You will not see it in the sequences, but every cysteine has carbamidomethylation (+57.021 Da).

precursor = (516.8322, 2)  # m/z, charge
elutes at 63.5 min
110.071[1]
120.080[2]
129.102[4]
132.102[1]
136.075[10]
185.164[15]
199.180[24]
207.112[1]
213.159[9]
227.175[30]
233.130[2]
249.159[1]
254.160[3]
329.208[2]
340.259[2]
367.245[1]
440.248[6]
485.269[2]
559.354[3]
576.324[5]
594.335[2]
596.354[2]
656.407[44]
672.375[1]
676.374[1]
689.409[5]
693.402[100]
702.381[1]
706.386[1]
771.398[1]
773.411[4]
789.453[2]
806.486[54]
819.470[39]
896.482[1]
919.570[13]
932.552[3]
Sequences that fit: {"LIINYKRL": "low, 40%", "LLLRPPPNL": "very low, 30%", "LLLPRLPNP": "very low, 15%"}
More than one peptide fits the precursor and some of the fragments.
Observed mass: 1031.650 Da
Ion assignments, assuming the first:
132.102,y1
136.075,imm. Y
199.180,a2
227.175,b2
340.259,b3
676.374,y5-NH3
693.402,y5
789.453,y6-NH3
806.486,y6
919.570,y7
Likely interfering peptide: VIYPARISL [z=2] - b2 213.159, y5 559.354, y6 656.407, y7 819.470, y8 932.552

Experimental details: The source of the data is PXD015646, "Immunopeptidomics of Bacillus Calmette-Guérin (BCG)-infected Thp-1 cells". Sample conditions: organism: Homo sapiens infected with Mycobacterium bovis BCG; strain: THP-1; material: macrophage-like cells (PMA-differentiated); treatment: infection with BCG-GFP; extract: HLA class I-bound peptides (W6/32 immunoprecipitation); fraction: pooled even HPLC fractions. The peptides were measured without protease digestion. Spectra from Orbitrap Fusion Lumos.